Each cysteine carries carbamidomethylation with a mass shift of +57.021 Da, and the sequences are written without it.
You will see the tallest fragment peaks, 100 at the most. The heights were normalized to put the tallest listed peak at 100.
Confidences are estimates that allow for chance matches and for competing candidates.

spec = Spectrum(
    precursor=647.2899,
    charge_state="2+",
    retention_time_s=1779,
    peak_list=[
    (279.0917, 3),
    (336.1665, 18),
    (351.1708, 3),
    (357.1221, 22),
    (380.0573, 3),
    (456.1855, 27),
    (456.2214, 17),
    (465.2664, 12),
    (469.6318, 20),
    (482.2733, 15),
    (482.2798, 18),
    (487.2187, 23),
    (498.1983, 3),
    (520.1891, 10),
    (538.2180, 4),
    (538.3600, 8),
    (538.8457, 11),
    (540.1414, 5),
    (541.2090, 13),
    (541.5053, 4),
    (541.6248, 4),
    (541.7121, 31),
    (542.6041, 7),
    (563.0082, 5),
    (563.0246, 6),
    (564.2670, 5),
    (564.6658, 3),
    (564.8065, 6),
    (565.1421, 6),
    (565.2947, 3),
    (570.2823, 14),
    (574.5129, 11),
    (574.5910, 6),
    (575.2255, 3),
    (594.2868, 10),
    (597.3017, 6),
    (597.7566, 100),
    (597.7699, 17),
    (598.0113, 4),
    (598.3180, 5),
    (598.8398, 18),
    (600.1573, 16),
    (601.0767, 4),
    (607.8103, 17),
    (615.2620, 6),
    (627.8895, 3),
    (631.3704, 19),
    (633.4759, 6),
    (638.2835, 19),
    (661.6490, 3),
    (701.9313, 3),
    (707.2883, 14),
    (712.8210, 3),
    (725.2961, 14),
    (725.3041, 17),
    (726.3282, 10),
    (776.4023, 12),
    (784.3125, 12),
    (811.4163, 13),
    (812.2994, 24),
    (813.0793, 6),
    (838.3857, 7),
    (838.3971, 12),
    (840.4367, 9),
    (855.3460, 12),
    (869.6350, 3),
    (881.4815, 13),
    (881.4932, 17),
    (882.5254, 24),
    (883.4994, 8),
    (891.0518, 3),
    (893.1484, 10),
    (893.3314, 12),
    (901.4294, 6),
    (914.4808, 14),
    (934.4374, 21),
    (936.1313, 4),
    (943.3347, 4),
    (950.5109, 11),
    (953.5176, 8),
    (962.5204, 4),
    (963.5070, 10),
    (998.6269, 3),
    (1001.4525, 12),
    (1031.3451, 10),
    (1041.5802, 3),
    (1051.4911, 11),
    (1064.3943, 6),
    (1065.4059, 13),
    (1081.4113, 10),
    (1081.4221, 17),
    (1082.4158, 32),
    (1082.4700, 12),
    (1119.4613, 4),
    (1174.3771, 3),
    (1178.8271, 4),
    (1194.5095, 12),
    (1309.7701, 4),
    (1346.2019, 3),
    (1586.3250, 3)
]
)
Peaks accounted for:
482.2733	y4
725.3041	y5 +Y[+79.9663]
838.3857	y6 +L
1081.4113	y7 +Y[+79.9663]
541.2090	y7(2+)
1194.5095	y8 +L
597.7566	y8(2+)
456.1855	b3 +VLY[+79.9663]
812.2994	b5 +LY[+79.9663]
707.2883	y5-18
1064.3943	y7-17
784.3125	a5
638.2835	precursor-18(2+)
336.1665	int. PTH
Rank 1: VLY[+79.9663]LY[+79.9663]PTHK
Estimated confidence: 99%
Could also be: -
Modified residues: phosphorylation on Y3 and phosphorylation on Y5; Molecular formula: C56H86N12O19P2; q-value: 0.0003; Protein's organism: Homo sapiens; Precursor neutral mass: 1292.565 Da; Order not fixed by the main ion series: P6-K9

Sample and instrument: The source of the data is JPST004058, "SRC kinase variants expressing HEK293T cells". Sample: Homo sapiens. Digest: trypsin.